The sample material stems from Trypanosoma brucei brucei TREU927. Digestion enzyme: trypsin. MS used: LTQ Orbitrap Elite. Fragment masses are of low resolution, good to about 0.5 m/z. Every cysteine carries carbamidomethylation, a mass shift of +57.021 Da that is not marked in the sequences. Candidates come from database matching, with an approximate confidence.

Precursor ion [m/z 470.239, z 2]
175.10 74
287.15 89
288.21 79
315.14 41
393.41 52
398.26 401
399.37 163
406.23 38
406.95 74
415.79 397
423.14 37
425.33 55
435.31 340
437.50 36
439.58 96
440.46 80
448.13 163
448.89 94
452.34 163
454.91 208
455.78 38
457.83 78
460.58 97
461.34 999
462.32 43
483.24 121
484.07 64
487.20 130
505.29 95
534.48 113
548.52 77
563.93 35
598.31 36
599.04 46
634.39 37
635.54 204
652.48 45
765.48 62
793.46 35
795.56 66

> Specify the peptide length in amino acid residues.
Residues: 8.

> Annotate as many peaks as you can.
y1 at 175.10 | y3 at 435.31 | y4 at 534.48 | y5 at 635.54 | y6 at 795.56 | y6 2+ at 398.26 | b4 at 406.23 | b5 at 505.29 | b6 at 652.48 | b7 at 765.48 | b3-H2O at 287.15 | b5-H2O at 487.20 | b6-H2O at 634.39 | precursor-H2O 2+ at 461.34

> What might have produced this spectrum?
GSCTVFLR (99%)

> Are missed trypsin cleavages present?
No missed cleavages.

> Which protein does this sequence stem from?
SAM-dependent MTase RsmB/NOP-type domain-containing protein (Tb11.01.8230, Q381D3), residues 867 to 874.